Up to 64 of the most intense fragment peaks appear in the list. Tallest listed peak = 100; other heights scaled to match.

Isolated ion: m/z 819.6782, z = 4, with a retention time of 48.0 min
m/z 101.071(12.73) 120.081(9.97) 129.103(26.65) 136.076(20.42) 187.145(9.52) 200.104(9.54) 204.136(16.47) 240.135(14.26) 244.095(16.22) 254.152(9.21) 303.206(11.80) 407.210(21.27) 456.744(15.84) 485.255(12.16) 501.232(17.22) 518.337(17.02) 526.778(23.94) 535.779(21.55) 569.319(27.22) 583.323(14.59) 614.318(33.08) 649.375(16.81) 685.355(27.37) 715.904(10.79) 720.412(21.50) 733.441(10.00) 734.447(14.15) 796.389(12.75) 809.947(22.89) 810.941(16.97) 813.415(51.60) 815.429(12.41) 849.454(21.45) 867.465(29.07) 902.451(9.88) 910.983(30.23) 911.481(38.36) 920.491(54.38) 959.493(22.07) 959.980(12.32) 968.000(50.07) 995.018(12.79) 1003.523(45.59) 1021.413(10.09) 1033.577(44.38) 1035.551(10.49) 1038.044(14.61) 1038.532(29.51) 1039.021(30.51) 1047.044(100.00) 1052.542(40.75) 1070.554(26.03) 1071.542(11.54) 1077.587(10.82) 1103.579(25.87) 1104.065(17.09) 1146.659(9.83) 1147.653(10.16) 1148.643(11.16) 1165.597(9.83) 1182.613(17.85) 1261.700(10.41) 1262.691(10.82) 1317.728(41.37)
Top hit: DQKEIAQVGTISANSDSTIGNIIAEAMSKVGK (almost certain, 99%)
Monoisotopic mass: 3274.6715 Da; Bond coverage: 25 of 31; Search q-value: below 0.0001; Organism: Nitratidesulfovibrio vulgaris
Annotated peaks: 101.071 is immonium Q | 129.103 is y1-H2O | 200.104 is int. AQ | 204.136 is y2 | 244.095 is b2 | 303.206 is y3 | 407.210 is b7 2+ | 456.744 is b8 2+ | 485.255 is b9 2+ | 501.232 is b4 | 518.337 is y5 | 526.778 is b10-H2O 2+ | 535.779 is b10 2+ | 583.323 is b11-H2O 2+ | 614.318 is b5 | 649.375 is y6 | 685.355 is b6 | 715.904 is y14 2+ | 720.412 is y7 | 796.389 is b7-NH3 | 809.947 is y16 2+ | 813.415 is b7 | 815.429 is precursor-NH3 4+ | 849.454 is y8 | 867.465 is y17 2+ | 910.983 is y18 2+ | 911.481 is y18 2+ 13C | 920.491 is y9 | 959.493 is y19-NH3 2+ | 968.000 is y19 2+ | 1003.523 is y20 2+ | 1033.577 is y10 | 1038.532 is y21-NH3 2+ | 1047.044 is y21 2+ | 1052.542 is b10-H2O | 1070.554 is b10 | 1103.579 is y22 2+ | 1146.659 is y11 | 1147.653 is y11 13C | 1182.613 is y24 2+ | 1317.728 is y13

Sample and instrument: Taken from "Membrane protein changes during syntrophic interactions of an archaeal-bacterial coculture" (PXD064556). The study covers Nitratidesulfovibrio vulgaris str. Hildenborough and Methanococcus maripaludis S2. Sample conditions: material: whole cells; medium: CCMA medium, anaerobic, 37 °C; time: stationary phase. Enzyme: trypsin. Fragmentation by HCD; spectra measured on Orbitrap Exploris 480.